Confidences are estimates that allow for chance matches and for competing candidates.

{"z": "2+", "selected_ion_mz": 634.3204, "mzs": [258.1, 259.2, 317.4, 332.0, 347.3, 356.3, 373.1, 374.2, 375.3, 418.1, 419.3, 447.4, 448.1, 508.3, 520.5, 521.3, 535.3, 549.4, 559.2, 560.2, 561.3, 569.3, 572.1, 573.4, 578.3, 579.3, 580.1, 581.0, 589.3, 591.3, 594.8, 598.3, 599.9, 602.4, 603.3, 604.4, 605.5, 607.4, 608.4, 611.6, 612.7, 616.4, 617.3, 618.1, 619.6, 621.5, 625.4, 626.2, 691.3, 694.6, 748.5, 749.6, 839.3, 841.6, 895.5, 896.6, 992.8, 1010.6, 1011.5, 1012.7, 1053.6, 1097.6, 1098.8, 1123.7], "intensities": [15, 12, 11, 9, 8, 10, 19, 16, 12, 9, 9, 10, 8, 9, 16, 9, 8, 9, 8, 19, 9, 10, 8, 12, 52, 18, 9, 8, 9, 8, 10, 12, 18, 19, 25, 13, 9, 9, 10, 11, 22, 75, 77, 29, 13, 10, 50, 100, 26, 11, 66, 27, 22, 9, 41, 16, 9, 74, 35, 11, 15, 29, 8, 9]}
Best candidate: [Carbamidomethyl]-LSDFGLC[Carbamidomethyl]TGLK, probability 0.75
Observed mass: 1266.626 Da
Annotation:
258.1 b2
317.4 y3
373.1 b3
549.4 y10++ or a5
559.2 b5-H2O
578.3 y5
579.3 y5 M+1
625.4 precursor-H2O++
626.2 precursor-NH3++
691.3 y6
748.5 y7
749.6 y7 M+1
895.5 y8
896.6 y8 M+1
1010.6 y9
1011.5 y9 M+1
1097.6 y10
1098.8 y10 M+1

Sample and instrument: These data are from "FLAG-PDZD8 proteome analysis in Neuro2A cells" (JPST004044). The sample material stems from Mus musculus. Sample conditions: strain: Neuro2A; material: cells; extract: FLAG immunoprecipitate. The protein sample was treated with trypsin for digestion. Run on LTQ Orbitrap. Fragments were measured at unit resolution, so match them within 0.5 m/z.